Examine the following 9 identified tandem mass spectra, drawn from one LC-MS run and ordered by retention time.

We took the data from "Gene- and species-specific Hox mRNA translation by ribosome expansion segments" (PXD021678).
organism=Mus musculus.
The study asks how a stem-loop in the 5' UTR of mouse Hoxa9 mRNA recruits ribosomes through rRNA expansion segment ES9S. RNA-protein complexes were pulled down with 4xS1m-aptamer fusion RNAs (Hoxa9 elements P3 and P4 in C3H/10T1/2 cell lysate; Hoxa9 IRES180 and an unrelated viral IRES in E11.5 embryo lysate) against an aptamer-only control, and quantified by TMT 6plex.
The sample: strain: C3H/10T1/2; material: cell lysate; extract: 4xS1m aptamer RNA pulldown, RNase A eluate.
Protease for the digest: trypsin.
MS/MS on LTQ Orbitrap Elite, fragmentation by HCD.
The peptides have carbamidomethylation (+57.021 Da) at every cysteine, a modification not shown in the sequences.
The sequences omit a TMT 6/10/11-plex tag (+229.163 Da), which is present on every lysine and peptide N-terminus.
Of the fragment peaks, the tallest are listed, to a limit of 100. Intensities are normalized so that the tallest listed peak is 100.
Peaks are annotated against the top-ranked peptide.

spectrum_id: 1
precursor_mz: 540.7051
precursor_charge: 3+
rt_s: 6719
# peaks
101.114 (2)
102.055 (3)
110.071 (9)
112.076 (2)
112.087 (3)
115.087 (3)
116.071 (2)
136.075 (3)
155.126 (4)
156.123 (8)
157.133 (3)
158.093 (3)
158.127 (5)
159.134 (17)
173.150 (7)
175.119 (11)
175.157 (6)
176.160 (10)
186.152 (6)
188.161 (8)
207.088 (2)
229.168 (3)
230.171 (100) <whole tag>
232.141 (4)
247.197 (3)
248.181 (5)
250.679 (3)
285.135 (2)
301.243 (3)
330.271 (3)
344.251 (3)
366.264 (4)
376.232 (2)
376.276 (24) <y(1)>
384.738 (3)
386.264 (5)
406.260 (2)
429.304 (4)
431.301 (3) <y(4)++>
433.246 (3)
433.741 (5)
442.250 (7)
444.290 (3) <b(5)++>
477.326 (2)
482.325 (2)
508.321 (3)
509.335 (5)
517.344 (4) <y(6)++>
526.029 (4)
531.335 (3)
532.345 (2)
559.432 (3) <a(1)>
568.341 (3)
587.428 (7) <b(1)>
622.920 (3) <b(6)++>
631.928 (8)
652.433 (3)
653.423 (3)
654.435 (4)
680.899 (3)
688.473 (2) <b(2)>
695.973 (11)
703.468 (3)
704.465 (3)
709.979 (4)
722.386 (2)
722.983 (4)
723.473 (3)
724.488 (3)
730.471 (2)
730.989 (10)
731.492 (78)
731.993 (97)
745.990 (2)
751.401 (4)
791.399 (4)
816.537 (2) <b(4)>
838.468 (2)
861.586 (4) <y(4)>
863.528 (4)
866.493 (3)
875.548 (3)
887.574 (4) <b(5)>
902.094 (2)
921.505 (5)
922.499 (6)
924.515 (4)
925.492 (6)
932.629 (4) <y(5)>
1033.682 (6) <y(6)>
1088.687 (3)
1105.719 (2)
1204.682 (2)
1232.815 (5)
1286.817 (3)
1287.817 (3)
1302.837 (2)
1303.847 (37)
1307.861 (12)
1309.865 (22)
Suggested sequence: KTAGAKK
Estimated confidence: 90%
Backbone bonds with an ion: 6 of 6

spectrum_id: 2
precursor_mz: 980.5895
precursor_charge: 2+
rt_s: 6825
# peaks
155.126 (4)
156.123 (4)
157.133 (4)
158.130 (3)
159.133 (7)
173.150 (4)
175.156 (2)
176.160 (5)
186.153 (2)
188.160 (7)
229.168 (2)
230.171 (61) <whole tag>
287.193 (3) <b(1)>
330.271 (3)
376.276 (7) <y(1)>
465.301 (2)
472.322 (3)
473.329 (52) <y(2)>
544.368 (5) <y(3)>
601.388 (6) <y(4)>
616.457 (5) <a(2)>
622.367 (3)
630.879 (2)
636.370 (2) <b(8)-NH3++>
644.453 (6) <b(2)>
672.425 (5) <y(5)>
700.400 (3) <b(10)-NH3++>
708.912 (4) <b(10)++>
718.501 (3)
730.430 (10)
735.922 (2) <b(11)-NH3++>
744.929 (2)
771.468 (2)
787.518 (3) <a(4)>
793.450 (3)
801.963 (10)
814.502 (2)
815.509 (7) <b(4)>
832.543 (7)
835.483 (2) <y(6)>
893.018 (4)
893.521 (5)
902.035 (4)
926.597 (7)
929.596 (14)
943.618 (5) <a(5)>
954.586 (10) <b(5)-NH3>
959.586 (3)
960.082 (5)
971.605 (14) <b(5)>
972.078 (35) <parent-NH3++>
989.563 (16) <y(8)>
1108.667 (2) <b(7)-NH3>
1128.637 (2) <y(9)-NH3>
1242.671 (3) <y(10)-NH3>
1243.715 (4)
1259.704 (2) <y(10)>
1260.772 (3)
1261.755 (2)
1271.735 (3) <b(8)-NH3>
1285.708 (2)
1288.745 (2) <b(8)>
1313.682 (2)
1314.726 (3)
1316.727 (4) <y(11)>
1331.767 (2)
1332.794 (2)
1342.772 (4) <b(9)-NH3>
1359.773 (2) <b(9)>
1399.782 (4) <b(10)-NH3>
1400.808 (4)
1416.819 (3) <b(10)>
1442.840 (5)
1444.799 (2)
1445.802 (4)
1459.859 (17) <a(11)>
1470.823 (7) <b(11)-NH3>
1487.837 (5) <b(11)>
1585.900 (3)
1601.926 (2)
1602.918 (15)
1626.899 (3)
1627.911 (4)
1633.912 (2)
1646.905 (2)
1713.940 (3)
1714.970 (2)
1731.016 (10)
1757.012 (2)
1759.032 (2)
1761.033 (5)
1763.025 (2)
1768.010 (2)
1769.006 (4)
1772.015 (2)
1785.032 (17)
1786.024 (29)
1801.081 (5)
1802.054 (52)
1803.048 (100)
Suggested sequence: GKGNRPGYAGAPK
Estimated confidence: 99%
Backbone bonds with an ion: 11 of 12
Protein match: Lupus La protein homolog (Ssb, P32067)
Position in protein: 355-367

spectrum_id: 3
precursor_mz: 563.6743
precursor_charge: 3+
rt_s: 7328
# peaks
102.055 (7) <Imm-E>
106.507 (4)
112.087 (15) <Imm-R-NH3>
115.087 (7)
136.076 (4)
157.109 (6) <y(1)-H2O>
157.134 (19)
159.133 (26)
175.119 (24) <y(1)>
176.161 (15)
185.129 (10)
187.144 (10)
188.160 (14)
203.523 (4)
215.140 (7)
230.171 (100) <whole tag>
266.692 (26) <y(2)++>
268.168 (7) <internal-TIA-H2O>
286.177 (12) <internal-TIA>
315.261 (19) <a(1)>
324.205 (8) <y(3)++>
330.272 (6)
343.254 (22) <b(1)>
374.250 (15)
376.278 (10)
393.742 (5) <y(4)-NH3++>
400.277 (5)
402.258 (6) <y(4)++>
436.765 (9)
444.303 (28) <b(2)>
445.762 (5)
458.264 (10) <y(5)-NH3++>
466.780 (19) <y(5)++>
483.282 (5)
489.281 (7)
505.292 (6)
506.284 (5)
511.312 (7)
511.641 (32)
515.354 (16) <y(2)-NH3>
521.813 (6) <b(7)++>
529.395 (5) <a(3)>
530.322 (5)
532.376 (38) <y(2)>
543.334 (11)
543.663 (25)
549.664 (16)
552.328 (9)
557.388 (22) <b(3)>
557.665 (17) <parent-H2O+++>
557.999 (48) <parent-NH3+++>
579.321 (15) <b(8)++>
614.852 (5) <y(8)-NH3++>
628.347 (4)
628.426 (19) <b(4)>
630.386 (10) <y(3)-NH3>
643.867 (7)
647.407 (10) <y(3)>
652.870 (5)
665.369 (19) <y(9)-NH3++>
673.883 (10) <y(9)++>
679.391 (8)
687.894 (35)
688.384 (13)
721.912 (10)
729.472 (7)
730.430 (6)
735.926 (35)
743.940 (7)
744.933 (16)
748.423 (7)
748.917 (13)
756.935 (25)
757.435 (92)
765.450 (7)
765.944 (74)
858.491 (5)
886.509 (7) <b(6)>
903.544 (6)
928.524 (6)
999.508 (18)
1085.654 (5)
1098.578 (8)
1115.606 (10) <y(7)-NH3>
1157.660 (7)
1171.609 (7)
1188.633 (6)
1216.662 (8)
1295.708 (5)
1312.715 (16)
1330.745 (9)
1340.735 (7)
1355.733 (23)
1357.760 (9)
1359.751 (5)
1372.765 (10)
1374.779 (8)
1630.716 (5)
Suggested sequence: LTIAEERDKR
Estimated confidence: 99%
Backbone bonds with an ion: 9 of 9

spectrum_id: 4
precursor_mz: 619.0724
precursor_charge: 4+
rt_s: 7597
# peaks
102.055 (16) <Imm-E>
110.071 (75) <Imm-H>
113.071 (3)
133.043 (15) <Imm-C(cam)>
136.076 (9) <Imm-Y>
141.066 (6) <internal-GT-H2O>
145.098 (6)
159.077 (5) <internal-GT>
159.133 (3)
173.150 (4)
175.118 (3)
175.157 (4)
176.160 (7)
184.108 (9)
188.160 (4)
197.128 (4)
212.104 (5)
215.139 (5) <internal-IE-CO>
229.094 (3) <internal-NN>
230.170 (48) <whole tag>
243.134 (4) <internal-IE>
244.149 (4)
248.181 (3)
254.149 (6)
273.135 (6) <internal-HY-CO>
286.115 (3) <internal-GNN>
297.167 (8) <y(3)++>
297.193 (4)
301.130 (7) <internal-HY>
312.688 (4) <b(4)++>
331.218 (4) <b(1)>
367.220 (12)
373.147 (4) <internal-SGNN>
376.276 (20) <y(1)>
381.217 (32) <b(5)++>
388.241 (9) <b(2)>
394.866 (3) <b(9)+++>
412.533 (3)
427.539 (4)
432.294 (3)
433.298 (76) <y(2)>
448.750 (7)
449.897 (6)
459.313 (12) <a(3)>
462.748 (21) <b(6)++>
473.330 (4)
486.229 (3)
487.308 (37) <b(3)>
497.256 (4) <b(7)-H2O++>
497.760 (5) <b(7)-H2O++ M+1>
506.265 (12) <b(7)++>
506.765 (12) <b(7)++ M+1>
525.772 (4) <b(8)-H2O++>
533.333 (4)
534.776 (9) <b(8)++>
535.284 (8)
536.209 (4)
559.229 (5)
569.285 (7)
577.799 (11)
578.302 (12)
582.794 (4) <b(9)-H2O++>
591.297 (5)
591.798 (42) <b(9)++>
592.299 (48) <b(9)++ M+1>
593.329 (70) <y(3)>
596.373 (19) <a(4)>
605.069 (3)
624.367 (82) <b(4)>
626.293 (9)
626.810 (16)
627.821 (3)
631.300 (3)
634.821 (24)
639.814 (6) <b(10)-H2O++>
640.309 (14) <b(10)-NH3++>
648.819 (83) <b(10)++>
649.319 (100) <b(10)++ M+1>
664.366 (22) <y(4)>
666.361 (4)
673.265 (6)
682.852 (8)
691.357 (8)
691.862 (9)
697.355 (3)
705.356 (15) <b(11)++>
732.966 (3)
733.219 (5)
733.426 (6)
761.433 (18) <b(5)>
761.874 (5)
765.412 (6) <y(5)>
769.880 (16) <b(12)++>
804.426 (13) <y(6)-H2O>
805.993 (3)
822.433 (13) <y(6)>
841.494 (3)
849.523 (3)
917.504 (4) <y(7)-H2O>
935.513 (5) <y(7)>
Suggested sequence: TGVHHYSGNNIELGTACGK
Estimated confidence: 99%
Backbone bonds with an ion: 18 of 18
Protein match: Large ribosomal subunit protein eL30 (Rpl30, P62889)
Position in protein: 69-87

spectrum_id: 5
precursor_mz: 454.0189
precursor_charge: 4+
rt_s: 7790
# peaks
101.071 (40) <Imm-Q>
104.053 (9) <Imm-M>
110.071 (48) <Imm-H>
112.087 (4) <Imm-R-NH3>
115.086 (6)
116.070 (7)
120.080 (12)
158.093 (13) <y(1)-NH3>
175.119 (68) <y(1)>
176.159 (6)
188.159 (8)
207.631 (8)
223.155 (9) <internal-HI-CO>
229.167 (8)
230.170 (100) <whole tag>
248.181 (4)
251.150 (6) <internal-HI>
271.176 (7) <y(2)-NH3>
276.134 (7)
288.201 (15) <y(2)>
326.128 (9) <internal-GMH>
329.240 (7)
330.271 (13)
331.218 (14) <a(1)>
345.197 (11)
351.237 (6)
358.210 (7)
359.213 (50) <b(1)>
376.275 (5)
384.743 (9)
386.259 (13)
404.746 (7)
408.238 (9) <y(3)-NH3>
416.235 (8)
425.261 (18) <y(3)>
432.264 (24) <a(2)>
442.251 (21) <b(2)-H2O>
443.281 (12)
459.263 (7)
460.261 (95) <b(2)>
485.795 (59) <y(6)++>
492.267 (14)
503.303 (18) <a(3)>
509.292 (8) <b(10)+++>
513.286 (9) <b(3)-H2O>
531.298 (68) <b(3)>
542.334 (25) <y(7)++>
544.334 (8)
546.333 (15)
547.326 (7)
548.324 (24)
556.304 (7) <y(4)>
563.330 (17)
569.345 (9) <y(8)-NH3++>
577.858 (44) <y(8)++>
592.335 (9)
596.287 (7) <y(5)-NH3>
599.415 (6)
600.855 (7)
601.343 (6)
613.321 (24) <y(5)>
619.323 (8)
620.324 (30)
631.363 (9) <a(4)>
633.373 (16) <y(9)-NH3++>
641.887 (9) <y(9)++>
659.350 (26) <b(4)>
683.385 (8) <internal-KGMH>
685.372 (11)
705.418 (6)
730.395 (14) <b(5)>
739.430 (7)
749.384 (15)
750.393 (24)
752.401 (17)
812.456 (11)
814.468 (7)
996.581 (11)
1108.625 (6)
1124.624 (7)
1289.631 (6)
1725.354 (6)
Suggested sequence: ETAQAIKGMHIR
Estimated confidence: 99%
Backbone bonds with an ion: 11 of 11
Protein match: Large ribosomal subunit protein uL22 (Rpl17, Q9CPR4)
Position in protein: 31-42

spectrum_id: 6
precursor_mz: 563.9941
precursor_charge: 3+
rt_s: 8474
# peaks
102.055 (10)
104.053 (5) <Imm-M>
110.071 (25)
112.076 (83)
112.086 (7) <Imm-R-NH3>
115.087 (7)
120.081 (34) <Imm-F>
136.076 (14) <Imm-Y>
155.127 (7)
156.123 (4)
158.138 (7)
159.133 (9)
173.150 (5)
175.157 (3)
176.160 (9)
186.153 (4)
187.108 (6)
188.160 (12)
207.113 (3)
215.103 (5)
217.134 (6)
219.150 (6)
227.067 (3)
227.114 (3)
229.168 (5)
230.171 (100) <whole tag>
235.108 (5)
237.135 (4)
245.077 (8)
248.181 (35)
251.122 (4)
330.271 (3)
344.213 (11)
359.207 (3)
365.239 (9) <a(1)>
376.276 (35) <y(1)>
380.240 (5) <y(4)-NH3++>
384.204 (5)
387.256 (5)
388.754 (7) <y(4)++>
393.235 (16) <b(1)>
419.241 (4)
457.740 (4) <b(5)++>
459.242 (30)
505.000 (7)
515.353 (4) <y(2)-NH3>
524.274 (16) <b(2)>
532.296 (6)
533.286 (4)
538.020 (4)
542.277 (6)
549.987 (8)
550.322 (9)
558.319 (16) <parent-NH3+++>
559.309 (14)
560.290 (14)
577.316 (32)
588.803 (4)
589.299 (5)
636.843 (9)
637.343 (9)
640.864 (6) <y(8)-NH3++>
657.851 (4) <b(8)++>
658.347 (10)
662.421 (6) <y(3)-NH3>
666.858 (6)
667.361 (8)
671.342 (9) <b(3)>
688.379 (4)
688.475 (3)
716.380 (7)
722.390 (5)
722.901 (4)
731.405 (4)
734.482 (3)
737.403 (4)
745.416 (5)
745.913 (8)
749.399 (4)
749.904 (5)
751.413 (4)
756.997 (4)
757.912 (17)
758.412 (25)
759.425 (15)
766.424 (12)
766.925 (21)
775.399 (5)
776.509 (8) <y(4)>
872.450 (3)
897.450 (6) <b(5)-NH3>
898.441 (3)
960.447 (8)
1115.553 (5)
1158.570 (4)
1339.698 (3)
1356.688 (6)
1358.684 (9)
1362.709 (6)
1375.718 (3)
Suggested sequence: YMFSRPFRK
Estimated confidence: 90%
Backbone bonds with an ion: 5 of 8
Protein match: Large ribosomal subunit protein eL21 (Rpl21, O09167)
Position in protein: 13-21

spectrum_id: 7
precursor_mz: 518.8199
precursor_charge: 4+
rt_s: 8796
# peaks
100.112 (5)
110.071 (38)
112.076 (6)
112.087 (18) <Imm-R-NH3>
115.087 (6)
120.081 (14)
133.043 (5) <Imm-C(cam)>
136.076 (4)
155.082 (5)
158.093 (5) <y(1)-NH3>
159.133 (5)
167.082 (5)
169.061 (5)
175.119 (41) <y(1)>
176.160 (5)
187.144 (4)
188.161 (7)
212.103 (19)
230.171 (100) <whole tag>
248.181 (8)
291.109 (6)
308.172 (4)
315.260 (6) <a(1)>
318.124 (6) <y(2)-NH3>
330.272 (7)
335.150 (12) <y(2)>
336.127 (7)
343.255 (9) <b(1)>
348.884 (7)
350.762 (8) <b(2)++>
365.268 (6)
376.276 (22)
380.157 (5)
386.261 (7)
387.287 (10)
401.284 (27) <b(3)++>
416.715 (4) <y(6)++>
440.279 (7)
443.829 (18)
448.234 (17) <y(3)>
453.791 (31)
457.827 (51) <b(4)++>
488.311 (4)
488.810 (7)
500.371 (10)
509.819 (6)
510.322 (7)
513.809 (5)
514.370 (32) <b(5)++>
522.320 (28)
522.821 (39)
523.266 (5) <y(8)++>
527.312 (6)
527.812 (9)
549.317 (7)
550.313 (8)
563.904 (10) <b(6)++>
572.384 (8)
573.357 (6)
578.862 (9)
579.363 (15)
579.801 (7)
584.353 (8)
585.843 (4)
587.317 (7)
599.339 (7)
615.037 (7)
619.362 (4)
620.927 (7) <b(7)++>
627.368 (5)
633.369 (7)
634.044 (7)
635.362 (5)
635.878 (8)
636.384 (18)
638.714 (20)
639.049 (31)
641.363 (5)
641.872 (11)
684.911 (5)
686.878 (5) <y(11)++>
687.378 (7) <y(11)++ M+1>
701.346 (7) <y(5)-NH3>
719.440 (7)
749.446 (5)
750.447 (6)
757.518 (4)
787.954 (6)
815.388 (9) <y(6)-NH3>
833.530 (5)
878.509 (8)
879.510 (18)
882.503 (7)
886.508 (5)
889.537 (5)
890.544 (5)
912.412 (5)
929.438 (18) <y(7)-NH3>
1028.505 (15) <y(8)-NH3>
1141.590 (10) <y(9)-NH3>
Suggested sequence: LKTLLVNNNRICR
Estimated confidence: 99%
Backbone bonds with an ion: 10 of 12

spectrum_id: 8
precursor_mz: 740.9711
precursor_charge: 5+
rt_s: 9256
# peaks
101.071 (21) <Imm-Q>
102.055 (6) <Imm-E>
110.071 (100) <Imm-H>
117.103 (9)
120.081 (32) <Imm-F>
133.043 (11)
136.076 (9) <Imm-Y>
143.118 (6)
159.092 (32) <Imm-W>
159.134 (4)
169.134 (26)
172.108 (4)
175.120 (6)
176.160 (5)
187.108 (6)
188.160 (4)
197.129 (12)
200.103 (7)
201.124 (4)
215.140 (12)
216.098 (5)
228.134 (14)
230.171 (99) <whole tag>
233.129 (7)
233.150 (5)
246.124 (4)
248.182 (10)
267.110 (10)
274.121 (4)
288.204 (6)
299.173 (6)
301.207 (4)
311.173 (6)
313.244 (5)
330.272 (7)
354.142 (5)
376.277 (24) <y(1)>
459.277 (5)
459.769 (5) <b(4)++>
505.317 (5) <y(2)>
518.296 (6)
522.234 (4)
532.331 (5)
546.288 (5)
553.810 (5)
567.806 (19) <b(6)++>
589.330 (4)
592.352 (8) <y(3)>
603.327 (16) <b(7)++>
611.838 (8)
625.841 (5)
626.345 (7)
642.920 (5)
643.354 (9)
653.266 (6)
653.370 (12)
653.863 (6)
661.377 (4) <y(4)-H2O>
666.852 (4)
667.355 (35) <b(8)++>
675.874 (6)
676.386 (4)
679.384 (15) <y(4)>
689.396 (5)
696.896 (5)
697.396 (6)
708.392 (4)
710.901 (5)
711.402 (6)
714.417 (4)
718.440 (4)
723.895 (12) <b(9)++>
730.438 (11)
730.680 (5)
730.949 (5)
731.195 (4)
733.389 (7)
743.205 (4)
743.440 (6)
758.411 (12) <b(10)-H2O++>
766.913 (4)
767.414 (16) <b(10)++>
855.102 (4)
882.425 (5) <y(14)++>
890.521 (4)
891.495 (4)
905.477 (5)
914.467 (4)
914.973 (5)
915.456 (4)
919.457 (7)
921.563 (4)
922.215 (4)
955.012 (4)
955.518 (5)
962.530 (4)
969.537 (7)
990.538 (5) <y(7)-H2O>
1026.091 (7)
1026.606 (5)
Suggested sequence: TDKDSEAQISWFAPEDHGYGTEVSSEK
Estimated confidence: 90%
Backbone bonds with an ion: 11 of 26
Protein match: ATP-dependent DNA/RNA helicase DHX36 (Dhx36, Q8VHK9)
Position in protein: 99-125

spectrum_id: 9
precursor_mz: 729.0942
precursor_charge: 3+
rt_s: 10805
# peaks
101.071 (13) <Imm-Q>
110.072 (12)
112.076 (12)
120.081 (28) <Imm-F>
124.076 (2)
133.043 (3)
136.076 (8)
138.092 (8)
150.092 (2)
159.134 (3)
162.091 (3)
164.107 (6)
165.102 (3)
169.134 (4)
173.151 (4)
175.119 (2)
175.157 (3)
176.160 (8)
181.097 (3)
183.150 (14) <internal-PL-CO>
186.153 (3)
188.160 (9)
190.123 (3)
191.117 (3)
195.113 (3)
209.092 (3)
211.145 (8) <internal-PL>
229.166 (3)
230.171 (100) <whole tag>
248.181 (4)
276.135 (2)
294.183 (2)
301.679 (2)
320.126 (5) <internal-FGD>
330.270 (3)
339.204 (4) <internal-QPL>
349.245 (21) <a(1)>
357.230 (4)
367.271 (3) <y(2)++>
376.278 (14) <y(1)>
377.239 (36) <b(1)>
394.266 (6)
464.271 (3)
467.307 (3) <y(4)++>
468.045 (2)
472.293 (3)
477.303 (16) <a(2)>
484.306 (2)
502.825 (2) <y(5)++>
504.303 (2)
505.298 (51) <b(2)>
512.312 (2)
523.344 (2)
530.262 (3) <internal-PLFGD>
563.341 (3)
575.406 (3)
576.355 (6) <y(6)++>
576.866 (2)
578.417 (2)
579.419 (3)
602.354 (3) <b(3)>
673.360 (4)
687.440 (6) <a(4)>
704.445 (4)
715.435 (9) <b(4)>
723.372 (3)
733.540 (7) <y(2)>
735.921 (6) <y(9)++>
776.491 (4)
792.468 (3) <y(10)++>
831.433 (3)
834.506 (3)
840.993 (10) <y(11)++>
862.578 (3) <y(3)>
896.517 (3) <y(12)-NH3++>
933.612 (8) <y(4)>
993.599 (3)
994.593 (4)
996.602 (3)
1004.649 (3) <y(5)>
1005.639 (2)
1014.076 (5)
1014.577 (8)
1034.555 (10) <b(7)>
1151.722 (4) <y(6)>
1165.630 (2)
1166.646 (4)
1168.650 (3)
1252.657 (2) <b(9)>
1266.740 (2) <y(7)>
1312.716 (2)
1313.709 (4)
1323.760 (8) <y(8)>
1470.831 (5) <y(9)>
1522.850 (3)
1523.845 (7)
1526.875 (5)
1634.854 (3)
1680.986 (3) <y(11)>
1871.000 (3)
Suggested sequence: FQPLFGDFAAEKK
Estimated confidence: 99%
Backbone bonds with an ion: 12 of 12
Protein match: Ribosome biogenesis regulatory protein homolog (Rrs1, Q9CYH6)
Position in protein: 254-266